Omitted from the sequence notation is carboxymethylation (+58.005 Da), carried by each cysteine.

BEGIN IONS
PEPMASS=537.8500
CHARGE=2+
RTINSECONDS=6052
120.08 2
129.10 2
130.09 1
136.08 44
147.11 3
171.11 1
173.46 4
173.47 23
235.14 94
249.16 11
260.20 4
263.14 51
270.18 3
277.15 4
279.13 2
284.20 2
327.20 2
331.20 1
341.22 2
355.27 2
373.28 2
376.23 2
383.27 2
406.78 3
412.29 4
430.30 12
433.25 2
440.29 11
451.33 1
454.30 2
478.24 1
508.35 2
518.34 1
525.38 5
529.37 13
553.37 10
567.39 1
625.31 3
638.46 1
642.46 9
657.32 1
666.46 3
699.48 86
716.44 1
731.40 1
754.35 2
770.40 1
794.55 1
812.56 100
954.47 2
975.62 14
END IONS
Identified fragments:
- y(8), 812.56
- a(2), 235.14
- y(7), 699.48
- b(2), 263.14
- immonium Y, 136.08
- y(9), 975.62
- y(5), 529.37
- y(4), 430.30
- internal YI-CO, 249.16
- y(6), 642.46
- y(4)-H2O, 412.29
- y(2), 260.20
- internal YI, 277.15
- y(8)²⁺, 406.78
- y(1), 147.11
- internal GLV, 270.18
- internal IGL, 284.20
- internal GLVG, 327.20
- internal IGLV, 383.27
- y(3)-H2O, 355.27
- y(3), 373.28
- b(4), 433.25
- y(1)-H2O, 129.10
- b(3), 376.23
- y(1)-NH3, 130.09
- internal IG, 171.11
Candidate: VYIGLVGLIK
Posterior probability: 0.99
Alternatives: none
Chemical formula: C53H91N11O12
Monoisotopic mass: 1073.6849 Da
Intensity explained: 85%
Cleavages seen: 9 of 9

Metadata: The biological material was derived from Sus scrofa. Sample details: material: vocal fold; treatment: native (not decellularized). The digesting enzyme was trypsin. The peptides were measured on Orbitrap Fusion.